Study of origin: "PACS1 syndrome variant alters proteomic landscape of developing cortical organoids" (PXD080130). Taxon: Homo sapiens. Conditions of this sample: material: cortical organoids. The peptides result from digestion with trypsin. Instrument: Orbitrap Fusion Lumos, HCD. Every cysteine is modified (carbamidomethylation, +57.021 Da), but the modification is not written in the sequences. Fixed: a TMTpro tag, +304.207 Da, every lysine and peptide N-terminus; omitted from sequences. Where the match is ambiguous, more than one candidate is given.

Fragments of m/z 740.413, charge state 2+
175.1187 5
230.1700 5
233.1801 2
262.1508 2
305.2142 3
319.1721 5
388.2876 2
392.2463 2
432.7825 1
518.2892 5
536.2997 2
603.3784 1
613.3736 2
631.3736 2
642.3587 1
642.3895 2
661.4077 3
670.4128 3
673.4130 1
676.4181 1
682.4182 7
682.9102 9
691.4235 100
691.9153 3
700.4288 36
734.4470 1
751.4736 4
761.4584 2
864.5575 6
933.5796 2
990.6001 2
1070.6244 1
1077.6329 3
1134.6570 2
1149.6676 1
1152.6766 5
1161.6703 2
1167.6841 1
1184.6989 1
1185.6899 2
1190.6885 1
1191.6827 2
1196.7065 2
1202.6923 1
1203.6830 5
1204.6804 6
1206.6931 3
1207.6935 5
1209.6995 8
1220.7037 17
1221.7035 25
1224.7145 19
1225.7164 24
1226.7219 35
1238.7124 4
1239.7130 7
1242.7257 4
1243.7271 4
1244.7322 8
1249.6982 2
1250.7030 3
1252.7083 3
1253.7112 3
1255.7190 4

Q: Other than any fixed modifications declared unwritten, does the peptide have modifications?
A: Yes, the peptide carries phosphorylation on S3.

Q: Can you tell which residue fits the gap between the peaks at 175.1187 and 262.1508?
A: Observed 87.0321, residue mass 87.0320, matched to serine (S).

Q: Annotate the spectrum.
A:
| m/z | ion |
|---|---|
| 175.1187 | y1 +R |
| 262.1508 | y2 +S |
| 319.1721 | y3 +G |
| 751.4736 | y4 +K |
| 864.5575 | y5 +I |
| 432.7825 | y5²⁺ |
| 392.2463 | b1 +S |
| 734.4470 | y4-NH3 |
| 933.5796 | y6-H3PO4 |
| 990.6001 | y7-H3PO4 |
| 518.2892 | b3-H3PO4 |
| 631.3736 | b4-H3PO4 |
| 691.4235 | prec-H3PO4²⁺ |
| 305.2142 | cleaved tag |

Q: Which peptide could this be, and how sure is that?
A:
#1 SGS[+79.9663]IKGSR (98%)

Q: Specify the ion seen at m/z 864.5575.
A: Identity of m/z 864.5575: y5 - the last 5 residues (IKGSR), charge 1+.